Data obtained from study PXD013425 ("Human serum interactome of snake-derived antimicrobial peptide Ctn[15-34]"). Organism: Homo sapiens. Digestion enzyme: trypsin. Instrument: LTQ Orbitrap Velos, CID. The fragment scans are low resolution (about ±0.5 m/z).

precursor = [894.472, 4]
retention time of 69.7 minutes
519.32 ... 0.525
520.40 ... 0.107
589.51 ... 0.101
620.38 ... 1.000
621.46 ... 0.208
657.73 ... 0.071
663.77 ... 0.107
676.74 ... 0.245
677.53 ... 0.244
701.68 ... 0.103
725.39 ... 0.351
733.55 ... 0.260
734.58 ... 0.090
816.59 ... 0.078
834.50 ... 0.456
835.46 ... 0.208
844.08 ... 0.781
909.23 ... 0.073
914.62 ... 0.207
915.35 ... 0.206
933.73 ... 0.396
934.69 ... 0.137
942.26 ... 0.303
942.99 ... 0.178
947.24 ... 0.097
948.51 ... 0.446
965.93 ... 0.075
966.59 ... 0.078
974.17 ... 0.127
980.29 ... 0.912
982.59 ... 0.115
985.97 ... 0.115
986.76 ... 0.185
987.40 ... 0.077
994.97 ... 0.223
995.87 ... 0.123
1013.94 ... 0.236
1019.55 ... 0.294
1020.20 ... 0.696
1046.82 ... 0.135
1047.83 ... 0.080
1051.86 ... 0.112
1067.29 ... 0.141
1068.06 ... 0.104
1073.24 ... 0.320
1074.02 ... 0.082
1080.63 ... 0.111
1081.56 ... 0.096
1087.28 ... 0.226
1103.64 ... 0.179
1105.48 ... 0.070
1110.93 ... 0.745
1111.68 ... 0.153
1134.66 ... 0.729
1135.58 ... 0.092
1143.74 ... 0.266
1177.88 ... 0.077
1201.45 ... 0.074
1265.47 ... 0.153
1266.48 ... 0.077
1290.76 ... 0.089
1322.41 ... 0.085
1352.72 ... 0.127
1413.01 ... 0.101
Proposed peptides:
  SGN[Deamidated]TFRPEVHLLPPPSEELALNELVTLTC[Carbamidomethyl]LAR [80%]
  SGNTFR[Deamidated]PEVHLLPPPSEELALNELVTLTC[Carbamidomethyl]LAR [5%]
Identified fragments (top candidate): {"620.38": "y5", "844.08": "b23^3", "1110.93": "b30^3", "1134.66": "b31^3 or b21-18^2", "519.32": "y4", "834.50": "y7", "948.51": "b26^3", "933.73": "y8", "725.39": "b13^2 or b20^3", "1073.24": "b29^3", "1143.74": "b21^2", "733.55": "y6", "1087.28": "b20^2", "994.97": "b18^2", "621.46": "y5 M+1", "835.46": "y7 M+1", "1265.47": "b23^2", "934.69": "y8 M+1", "1352.72": "b12", "985.97": "b27^3 or b18-18^2", "1051.86": "b19^2", "520.40": "y4 M+1", "1413.01": "b26-18^2", "734.58": "y6 M+1", "966.59": "y17^2", "816.59": "y7-18"}